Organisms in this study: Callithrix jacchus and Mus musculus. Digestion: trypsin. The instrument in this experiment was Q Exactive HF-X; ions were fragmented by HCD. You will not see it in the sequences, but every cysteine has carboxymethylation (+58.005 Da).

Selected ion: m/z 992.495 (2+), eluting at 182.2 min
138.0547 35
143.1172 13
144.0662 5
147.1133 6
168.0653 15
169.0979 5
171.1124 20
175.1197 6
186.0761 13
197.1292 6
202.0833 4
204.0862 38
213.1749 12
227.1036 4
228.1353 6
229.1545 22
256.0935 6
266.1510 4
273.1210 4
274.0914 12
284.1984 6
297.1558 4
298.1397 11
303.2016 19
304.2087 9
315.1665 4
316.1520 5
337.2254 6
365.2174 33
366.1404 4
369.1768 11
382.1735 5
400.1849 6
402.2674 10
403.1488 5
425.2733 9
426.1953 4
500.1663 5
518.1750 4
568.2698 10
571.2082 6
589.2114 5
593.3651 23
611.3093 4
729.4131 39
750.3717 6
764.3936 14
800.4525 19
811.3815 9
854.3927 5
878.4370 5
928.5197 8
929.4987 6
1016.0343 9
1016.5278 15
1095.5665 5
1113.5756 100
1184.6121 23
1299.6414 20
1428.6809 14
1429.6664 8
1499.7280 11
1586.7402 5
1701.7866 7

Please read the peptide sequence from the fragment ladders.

Charge 2+ and m/z 992.495 put the neutral mass of the precursor at 1982.975 Da.

y series, read from the C-terminus, starting from water plus a proton (19.018):
y1 147.1133: +128.0955 = K
y 303.2016: +156.0883 = maybe R, or G + V; order not shown
y 402.2674: +99.0658 = V
y 729.4131: +327.1457 = a gap of unknown composition
y 800.4525: +71.0394 = A
y 929.4987: +129.0462 = E
y 1016.5278: +87.0291 = S
y 1113.5756: +97.0478 = P
y 1184.6121: +71.0365 = A
y 1299.6414: +115.0293 = D
y 1428.6809: +129.0395 = E
y 1499.7280: +71.0471 = A
y 1586.7402: +87.0122 = S
How far from the last y ion to MH+? 397.24 = a gap of unknown composition

b ions read from the N-terminal end; the starting point is a proton (1.007):
b2 171.1124: +170.1051 = maybe A + V, or G + L/I; order not shown
b3 284.1984: +113.0860 = L/I

The complement of y 1586.7402 lies 114.05 from b 284.1984: N

Together the steps give [170.1051]LNSAEDAPSEA[327.1457]V[156.0883]K, with each open stretch written as its mass. I and L are not distinguished.

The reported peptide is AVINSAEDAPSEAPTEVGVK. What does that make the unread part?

- AV: calculated 170.106, observed 170.1051
- PTE: calculated 327.143, observed 327.1457
- GV: calculated 156.090, observed 156.0883
Peptide mass: 1982.980 Da (calculated).

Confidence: confident
Identified fragments:
| m/z | ion |
|---|---|
| 1113.5756 | y(11) |
| 729.4131 | y(7) |
| 1184.6121 | y(12) |
| 229.1545 | y(2)-NH3 |
| 171.1124 | b(2) |
| 1299.6414 | y(13) |
| 303.2016 | y(3) |
| 800.4525 | y(8) |
| 1016.5278 | y(10) |
| 1428.6809 | y(14) |
| 143.1172 | a(2) |
| 1499.7280 | y(15) |
| 298.1397 | int EAP |
| 402.2674 | y(4) |
| 147.1133 | y(1) |
| 750.3717 | y(15)²⁺ |
| 929.4987 | y(9) |
| 228.1353 | int IN |
| 284.1984 | b(3) |
| 403.1488 | int SAED |
| 1586.7402 | y(16) |
| 854.3927 | b(9)-NH3 |
| 169.0979 | int AP |
| 1095.5665 | y(11)-H2O |
| 202.0833 | int NS |
| 273.1210 | int NSA |
| 297.1558 | int INS-H2O |
| 315.1665 | int INS |